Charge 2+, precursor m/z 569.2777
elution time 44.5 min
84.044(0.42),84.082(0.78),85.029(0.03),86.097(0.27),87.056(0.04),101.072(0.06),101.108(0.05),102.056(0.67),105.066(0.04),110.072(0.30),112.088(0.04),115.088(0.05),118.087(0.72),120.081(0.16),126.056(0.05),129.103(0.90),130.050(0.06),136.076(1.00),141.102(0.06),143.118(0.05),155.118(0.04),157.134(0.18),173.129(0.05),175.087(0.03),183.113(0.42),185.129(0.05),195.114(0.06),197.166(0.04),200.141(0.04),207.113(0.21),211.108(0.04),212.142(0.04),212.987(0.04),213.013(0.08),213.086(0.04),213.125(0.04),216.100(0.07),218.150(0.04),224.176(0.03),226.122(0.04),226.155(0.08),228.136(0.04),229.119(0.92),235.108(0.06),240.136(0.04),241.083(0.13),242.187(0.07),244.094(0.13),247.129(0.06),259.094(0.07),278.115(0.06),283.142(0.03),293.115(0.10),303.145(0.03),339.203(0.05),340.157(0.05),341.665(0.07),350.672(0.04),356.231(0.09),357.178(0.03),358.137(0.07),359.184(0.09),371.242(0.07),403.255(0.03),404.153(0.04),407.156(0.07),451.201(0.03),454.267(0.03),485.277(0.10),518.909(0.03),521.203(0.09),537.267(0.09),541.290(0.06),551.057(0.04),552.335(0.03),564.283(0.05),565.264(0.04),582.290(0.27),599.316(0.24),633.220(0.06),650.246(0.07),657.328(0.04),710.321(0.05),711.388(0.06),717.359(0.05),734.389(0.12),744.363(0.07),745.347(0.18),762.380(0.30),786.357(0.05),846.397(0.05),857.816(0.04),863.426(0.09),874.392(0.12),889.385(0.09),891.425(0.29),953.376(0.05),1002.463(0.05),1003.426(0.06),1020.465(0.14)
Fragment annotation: {"y1": 118.087, "y2": 247.129, "b2": 242.187, "b3": 356.231, "b4": 485.277, "b5": 599.316, "b6": 762.380, "b7": 891.425, "b8": 1020.465, "y2-H2O": 229.119, "b2-H2O": 224.176, "b3-NH3": 339.203, "b5-NH3": 582.290, "b6-H2O": 744.363, "b6-NH3": 745.347, "b7-NH3": 874.392, "b8-H2O": 1002.463, "b8-NH3": 1003.426, "a1": 101.108, "a6": 734.389, "a7": 863.426, "int. LNE": 357.178, "int. NEN": 358.137, "int. ENY": 407.156, "int. NENY": 521.203, "imm(E-H2O)": 84.044, "imm(K-NH3)": 84.082, "imm(L/I)": 86.097, "imm(N)": 87.056, "imm(E)": 102.056, "imm(Y)": 136.076}
Candidate peptides:
1. KLNENYEEV [near certain]
Modifications: none
Elemental formula: C49H76N12O19
Calculated monoisotopic mass: 1136.5350 Da
Bonds covered: 7 of 8
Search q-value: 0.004
Source protein: Centromere-associated protein E (CENPE, Q02224)
Protein positions: 1187-1195
Measured neutral mass: 1136.541 Da
Order taken from the database: K1-L2

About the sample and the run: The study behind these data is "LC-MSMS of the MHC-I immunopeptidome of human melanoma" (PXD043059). Sample organism: Homo sapiens. The sample: extract: MHC class I immunoprecipitated peptides. The samples were not digested with a protease. The experiment used orbitrap as its mass spectrometer.